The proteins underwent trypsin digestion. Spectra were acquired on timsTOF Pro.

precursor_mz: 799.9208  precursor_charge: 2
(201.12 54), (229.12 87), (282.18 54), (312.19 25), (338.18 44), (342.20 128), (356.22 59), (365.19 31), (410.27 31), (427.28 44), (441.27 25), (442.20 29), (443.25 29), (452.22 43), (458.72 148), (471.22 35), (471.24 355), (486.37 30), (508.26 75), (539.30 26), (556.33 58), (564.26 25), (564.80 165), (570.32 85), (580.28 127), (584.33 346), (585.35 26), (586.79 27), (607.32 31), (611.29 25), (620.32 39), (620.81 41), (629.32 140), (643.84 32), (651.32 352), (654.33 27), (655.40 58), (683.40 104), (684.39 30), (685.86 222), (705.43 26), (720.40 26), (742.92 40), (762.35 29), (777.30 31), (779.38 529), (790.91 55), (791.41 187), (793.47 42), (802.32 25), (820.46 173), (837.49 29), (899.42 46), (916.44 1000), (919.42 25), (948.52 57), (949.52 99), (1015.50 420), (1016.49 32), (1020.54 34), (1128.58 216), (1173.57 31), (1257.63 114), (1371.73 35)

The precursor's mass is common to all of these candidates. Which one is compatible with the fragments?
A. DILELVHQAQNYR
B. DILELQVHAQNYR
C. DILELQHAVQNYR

Candidate A.

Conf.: very high, 99%
Peak identities:
338.18 y2
452.22 y3
580.28 y4
651.32 y5
779.38 y6
916.44 y7
458.72 y7++
1015.50 y8
508.26 y8++
1128.58 y9
564.80 y9++
1257.63 y10
629.32 y10++
685.86 y11++
229.12 b2
342.20 b3
471.24 b4
584.33 b5
683.40 b6
820.46 b7
948.52 b8
899.42 y7-NH3
620.32 y10-H2O++
620.81 y10-NH3++
201.12 a2
443.25 a4
556.33 a5
790.91 precursor-H2O++
791.41 precursor-NH3++
356.22 ILE internal
365.19 VHQ internal
442.20 QAQN internal